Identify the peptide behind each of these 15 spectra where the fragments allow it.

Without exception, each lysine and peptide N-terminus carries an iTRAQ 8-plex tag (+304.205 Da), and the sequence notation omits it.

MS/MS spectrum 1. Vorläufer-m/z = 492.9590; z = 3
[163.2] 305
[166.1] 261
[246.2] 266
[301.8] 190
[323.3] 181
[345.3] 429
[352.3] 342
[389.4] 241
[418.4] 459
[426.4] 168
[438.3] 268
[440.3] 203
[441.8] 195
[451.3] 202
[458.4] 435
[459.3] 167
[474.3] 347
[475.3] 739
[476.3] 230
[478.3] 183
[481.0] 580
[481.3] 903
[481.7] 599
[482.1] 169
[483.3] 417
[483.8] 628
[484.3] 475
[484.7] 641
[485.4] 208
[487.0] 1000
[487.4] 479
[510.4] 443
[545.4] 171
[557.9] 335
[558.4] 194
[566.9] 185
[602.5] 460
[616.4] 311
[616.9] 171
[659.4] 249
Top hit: IALTDNSLVAR
ID confidence: very strong
Fragment annotation:
246.2	y2
345.3	y3
458.4	y4
545.4	y5
659.4	y6
438.3	y8++
418.4	b1
602.5	b3
510.4	b7++
566.9	b8++
616.4	b9++
440.3	y4-H2O
557.9	b8-H2O++
487.4	precursor-H2O+++
459.3	y4 isotope

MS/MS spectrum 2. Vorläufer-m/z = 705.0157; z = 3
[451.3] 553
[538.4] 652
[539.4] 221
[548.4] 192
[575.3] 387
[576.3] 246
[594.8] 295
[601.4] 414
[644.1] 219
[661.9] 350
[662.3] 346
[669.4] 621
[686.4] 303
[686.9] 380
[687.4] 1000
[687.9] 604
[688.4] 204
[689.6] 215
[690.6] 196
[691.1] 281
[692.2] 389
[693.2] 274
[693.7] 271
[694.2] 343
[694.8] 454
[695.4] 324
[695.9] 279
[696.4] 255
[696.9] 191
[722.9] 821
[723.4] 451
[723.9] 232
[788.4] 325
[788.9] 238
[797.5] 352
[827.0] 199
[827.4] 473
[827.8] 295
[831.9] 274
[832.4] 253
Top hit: YSGDFGADAQGAMSK
ID confidence: strong
Fragment annotation:
451.3	y1
538.4	y2
669.4	y3
797.5	y5
694.2	y11++
594.8	b9++
687.4	b11++
722.9	b12++
788.4	b13++
831.9	b14++
539.4	y2 isotope

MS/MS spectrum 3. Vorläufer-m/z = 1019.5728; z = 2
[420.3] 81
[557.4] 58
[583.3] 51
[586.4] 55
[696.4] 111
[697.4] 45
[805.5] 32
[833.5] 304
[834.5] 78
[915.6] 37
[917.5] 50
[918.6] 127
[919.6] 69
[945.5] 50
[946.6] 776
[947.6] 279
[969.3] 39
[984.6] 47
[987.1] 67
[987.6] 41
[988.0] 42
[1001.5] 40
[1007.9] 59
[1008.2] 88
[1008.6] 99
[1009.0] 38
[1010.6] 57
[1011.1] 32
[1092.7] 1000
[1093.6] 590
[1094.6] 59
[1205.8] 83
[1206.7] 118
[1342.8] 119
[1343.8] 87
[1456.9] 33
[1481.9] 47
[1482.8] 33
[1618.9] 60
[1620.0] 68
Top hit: DYLHLPPEIVPATLR
ID confidence: strong
Fragment annotation:
557.4	y5
1092.7	y10
1205.8	y11
1342.8	y12
1618.9	y14
420.3	b1
583.3	b2
696.4	b3
833.5	b4
946.6	b5
1481.9	b10
805.5	a4
918.6	a5
1010.6	precursor-H2O++
697.4	b3 isotope
834.5	b4 isotope
947.6	b5 isotope
1093.6	y10 isotope
1343.8	y12 isotope
1482.8	b10 isotope
1620.0	y14 isotope

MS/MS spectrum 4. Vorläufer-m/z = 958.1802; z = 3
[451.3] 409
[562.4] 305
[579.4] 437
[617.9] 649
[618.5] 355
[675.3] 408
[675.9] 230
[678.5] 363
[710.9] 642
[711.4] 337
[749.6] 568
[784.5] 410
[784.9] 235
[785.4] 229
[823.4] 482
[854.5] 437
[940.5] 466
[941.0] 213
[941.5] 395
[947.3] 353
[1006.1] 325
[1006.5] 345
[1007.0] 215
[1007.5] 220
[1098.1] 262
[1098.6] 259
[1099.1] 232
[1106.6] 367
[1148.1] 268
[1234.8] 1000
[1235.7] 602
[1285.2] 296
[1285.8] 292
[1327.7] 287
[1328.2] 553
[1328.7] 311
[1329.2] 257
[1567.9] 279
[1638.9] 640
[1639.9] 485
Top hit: DMDLIDVNEAFAPQFLAVQK
ID confidence: strong
Fragment annotation:
451.3	y1
579.4	y2
678.5	y3
749.6	y4
1234.8	y8
617.9	y8++
1106.6	b7
710.9	b10++
1567.9	b11
784.5	b11++
1638.9	b12
1006.1	b15++
1098.1	b17++
562.4	y2-NH3
1235.7	y8 isotope
1639.9	b12 isotope

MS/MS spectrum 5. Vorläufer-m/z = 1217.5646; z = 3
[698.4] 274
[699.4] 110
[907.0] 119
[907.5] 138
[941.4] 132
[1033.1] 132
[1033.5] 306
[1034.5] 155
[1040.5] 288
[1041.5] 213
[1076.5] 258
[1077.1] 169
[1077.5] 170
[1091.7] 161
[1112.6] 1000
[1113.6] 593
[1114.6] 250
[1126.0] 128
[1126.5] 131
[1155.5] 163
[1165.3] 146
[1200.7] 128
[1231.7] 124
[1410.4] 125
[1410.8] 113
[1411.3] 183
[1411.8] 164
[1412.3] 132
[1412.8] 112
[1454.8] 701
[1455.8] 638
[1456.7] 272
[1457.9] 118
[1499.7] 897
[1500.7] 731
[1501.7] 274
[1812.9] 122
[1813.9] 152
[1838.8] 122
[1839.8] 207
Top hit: LYQSAGGMPGGMPGGFPGGGAPPSGGASSGPTIEEVD
ID confidence: weak
Fragment annotation:
1033.5	y10
1499.7	y16
1838.8	y21
1112.6	b8
1454.8	b12
1812.9	b16
907.0	b16++
1076.5	b21++
1200.7	y13-H2O
1034.5	y10 isotope
1113.6	b8 isotope
1455.8	b12 isotope
1500.7	y16 isotope
1813.9	b16 isotope

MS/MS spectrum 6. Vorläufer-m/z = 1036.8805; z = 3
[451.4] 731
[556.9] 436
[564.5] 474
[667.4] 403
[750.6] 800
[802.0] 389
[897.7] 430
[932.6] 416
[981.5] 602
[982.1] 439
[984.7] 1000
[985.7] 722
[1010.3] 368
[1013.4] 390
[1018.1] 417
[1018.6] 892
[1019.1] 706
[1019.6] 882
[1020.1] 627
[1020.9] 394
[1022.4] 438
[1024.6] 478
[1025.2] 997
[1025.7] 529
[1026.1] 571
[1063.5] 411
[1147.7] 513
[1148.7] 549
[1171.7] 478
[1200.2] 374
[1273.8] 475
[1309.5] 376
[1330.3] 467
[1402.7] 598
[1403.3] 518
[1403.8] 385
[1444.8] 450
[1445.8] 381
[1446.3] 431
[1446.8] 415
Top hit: ATGATQQDANASSLLDIYSFWLK
ID confidence: strong
Fragment annotation:
451.4	y1
564.5	y2
750.6	y3
897.7	y4
984.7	y5
1147.7	y6
1148.7	b9
667.4	b11++
1063.5	b18++
981.5	b17++ or y14++
985.7	y5 isotope

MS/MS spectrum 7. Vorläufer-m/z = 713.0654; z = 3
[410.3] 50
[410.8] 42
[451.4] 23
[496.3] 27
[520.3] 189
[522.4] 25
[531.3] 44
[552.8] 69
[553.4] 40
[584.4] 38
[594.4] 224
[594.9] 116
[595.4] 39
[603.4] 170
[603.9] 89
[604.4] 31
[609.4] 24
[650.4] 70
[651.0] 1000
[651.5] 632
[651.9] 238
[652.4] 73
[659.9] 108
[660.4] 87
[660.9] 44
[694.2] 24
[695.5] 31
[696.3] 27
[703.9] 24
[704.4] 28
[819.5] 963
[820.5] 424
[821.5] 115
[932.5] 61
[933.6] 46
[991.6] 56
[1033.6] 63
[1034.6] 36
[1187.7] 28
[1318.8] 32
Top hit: AVTQSAEITIPVTFEAR
ID confidence: strong
Fragment annotation:
522.4	y4
819.5	y7
410.3	y7++
932.5	y8
1033.6	y9
991.6	b7
552.8	b8++
603.4	b9++
1318.8	b10
659.9	b10++
1187.7	b9-H2O
594.4	b9-H2O++
651.0	b10-H2O++
820.5	y7 isotope
933.6	y8 isotope
1034.6	y9 isotope

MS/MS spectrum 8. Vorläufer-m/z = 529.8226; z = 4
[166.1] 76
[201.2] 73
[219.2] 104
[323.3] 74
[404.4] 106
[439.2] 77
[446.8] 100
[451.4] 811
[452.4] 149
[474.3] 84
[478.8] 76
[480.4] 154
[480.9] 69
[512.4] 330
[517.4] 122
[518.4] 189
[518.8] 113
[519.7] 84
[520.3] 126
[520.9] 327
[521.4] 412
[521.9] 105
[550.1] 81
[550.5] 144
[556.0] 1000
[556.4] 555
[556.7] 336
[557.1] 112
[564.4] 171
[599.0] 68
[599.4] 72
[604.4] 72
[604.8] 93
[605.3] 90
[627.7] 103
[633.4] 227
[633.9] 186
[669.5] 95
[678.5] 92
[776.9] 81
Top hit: VLSADDKTNIK
ID confidence: very strong
Fragment annotation:
451.4	y1
564.4	y2
678.5	y3
404.4	b1
517.4	b2
604.4	b3
669.5	b7++
776.9	b9++
452.4	y1 isotope

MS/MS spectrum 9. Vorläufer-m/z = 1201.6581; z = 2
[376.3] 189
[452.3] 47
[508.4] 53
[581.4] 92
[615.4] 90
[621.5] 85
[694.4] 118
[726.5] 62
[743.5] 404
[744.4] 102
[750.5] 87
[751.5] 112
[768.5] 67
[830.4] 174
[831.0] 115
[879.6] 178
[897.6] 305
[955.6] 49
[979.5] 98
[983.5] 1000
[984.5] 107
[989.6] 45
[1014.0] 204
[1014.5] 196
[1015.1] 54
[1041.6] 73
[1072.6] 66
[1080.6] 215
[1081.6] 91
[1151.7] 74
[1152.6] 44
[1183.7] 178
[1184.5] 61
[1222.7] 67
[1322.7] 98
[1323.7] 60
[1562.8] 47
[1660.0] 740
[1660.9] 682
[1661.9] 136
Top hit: APAAQPPATAAAPSAVGSPAAAPR
ID confidence: strong
Fragment annotation:
983.5	y11
1080.6	y12
1151.7	y13
1222.7	y14
1562.8	y18
1660.0	y19
830.4	y19++
1014.0	y23++
376.3	b1
615.4	b4
743.5	b5
1322.7	b12
879.6	y10-NH3
744.4	b5 isotope
984.5	y11 isotope
1081.6	y12 isotope
1152.6	y13 isotope
1323.7	b12 isotope
1660.9	y19 isotope

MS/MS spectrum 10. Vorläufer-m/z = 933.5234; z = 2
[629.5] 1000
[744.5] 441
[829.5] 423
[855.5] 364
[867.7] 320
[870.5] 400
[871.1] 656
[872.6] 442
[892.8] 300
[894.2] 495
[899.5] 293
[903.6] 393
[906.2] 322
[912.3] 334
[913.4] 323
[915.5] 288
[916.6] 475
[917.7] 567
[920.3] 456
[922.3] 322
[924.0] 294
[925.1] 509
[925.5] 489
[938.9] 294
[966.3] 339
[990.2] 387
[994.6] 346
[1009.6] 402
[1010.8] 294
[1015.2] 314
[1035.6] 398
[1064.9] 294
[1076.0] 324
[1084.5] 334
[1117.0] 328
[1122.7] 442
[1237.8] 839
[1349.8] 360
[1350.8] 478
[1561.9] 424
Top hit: LVNLQHLDLLNNR
ID confidence: very strong
Fragment annotation:
629.5	y5
994.6	y8
1122.7	y9
1349.8	y11
872.6	b5
1009.6	b6
1237.8	b8
1350.8	b9
855.5	b5-NH3
744.5	b4 or y6
924.0	precursor-H2O++

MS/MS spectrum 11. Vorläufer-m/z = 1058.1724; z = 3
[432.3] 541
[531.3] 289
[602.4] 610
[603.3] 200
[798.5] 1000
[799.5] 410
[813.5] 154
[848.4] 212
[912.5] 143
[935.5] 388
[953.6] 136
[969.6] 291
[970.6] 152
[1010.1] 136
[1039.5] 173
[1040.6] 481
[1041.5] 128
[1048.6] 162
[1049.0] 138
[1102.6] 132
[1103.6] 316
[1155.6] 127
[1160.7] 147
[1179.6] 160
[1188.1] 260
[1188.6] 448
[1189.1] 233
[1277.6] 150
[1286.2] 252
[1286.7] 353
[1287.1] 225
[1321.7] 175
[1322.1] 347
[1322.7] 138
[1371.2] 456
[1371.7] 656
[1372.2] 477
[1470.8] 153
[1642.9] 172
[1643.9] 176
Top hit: VEGEESPAGPAAATASSNSDAGNPVAVQER
ID confidence: strong
Fragment annotation:
432.3	y3
531.3	y4
602.4	y5
798.5	y7
912.5	y8
969.6	y9
1040.6	y10
1155.6	y11
848.4	b5
935.5	b6
1103.6	b8
1160.7	b9
1470.8	b13
1642.9	b15
1102.6	b21++
1188.1	b23++
1286.2	b25++
1321.7	b26++
1371.2	b27++
603.3	y5 isotope
799.5	y7 isotope
970.6	y9 isotope
1041.5	y10 isotope
1643.9	b15 isotope

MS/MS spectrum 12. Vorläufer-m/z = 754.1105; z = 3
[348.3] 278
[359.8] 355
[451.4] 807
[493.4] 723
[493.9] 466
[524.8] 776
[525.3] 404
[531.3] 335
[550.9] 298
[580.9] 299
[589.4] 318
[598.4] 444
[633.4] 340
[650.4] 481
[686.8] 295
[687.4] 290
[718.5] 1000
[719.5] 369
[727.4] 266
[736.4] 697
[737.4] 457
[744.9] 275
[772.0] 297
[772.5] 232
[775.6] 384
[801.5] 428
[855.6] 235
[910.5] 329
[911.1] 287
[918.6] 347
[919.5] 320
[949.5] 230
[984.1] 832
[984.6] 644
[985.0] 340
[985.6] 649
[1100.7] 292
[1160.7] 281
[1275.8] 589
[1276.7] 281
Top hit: MGLVDQLVDPLGPGIK
ID confidence: strong
Fragment annotation:
451.4	y1
718.5	y4
359.8	y4++
775.6	y5
985.6	y7
1100.7	y8
550.9	y8++
493.4	b2
1160.7	b8
580.9	b8++
1275.8	b9
686.8	b10++
772.0	b12++
719.5	y4 isotope
1276.7	b9 isotope

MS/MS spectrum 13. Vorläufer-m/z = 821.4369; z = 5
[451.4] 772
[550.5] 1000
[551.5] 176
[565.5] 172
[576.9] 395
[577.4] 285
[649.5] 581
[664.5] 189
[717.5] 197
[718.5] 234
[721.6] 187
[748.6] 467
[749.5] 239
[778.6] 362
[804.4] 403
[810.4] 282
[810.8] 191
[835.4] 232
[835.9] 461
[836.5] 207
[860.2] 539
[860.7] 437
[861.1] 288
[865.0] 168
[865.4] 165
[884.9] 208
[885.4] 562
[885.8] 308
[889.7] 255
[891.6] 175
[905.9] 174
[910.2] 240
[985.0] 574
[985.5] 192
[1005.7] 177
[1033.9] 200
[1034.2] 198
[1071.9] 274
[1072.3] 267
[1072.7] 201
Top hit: LFVGGLNFNTDEQALEDHFSSFGPISEVVVVK
ID confidence: strong
Fragment annotation:
451.4	y1
550.5	y2
649.5	y3
748.6	y4
1033.9	y25+++
1071.9	y26+++
565.5	b2
664.5	b3
721.6	b4
778.6	b5
891.6	b6
1005.7	b7
551.5	y2 isotope
749.5	y4 isotope

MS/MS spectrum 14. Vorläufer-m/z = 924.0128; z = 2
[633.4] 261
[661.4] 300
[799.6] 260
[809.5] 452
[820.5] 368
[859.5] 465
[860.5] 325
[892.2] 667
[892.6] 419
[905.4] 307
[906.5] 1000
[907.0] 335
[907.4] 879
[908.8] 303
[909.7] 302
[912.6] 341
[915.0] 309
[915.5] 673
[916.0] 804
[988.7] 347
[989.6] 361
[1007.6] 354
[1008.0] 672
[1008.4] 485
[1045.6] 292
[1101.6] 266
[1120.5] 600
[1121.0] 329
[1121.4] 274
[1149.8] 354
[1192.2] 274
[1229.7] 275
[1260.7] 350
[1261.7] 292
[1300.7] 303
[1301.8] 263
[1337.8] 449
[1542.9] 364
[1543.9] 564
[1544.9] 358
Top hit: NQALQELISELER
ID confidence: very strong
Fragment annotation:
633.4	y5
988.7	y8
1229.7	y10
1300.7	y11
1101.6	b7
1301.8	b9
1543.9	b11
859.5	y7 or b5
915.0	precursor-H2O++
1544.9	b11 isotope

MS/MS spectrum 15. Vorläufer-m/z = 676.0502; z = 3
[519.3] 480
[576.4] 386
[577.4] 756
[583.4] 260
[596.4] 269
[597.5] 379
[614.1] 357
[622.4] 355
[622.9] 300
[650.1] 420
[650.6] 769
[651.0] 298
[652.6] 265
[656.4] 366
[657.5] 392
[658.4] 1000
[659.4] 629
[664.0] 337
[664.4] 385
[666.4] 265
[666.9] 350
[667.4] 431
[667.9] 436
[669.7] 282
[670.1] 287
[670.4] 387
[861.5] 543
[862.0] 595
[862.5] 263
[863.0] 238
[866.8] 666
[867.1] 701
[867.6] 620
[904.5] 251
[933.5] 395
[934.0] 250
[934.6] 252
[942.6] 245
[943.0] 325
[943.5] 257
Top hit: KGSSFQTVSALHR
ID confidence: weak
Fragment annotation:
583.4	y5
622.4	b6++
670.4	precursor-H2O+++

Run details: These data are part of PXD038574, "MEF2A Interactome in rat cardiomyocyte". The sample was sourced from Rattus norvegicus. Affinity purification of Flag-tagged MEF2A from primary neonatal rat cardiomyocytes was used to define the MEF2A interactome. Anti-Flag magnetic bead IP, acidic elution, trypsin digestion, iTRAQ 6-plex labelling, pooled, C18 desalting and high-pH reversed-phase fractionation; nano-LC C18 on Orbitrap Fusion with SPS-MS3 quantification. Digested with trypsin. The peptide ions were fragmented by CID; the mass spectrometer was Orbitrap Fusion. Fragment m/z values are accurate only to about 0.5.